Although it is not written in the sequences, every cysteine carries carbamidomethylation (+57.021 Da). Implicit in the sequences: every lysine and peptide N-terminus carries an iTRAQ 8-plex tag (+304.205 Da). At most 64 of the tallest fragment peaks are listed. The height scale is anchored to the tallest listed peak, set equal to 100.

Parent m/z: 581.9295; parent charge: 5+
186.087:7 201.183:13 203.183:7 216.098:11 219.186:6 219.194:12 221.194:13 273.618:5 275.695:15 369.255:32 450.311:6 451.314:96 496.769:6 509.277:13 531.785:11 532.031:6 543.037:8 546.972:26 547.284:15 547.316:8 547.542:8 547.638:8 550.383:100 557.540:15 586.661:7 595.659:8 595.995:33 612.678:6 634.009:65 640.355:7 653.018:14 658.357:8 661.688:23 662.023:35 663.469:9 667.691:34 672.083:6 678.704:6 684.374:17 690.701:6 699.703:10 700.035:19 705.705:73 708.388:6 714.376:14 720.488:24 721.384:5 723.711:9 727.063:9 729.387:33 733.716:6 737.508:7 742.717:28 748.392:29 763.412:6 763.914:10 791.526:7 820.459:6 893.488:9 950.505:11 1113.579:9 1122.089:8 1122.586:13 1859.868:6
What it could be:
#1 KPGM[Oxidation]TRDDLFNTNAGIVK - 90%
#2 KP[Oxidation]GMTRDDLFNTNAGIVK - 10%
Localization is not certain.
Formula: C106[13C]21H213N34[15N]3O37S
Error: -5.1 ppm
Explained intensity: 64%
Bond coverage: 11 of 17
Measured neutral mass: 2904.611 Da
Order taken from the database: P2-D8
Ion assignments, assuming the first:
y1	451.314
y2	550.383
y2++	275.695
y3	663.469
y4	720.488
y5	791.526
y17+++	723.711
b1	737.508
b1++	369.255
b8++	763.412
b8+++	509.277
b9+++	546.972
b10++	893.488
b10+++	595.995
b11++	950.505
b11+++	634.009
b12+++	667.691
b13+++	705.705
b14+++	729.387
b15++	1122.089
b15+++	748.392
b15-NH3++	1113.579
internal NA	186.087
internal NT	216.098
b9+++ 13C	547.316
b8++ 13C	763.914
b15++ 13C	1122.586

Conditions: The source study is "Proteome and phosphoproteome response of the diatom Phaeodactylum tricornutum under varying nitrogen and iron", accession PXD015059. The material is from Phaeodactylum tricornutum. The sample: material: cells; fraction: fraction 2. Measured on LTQ Orbitrap Velos.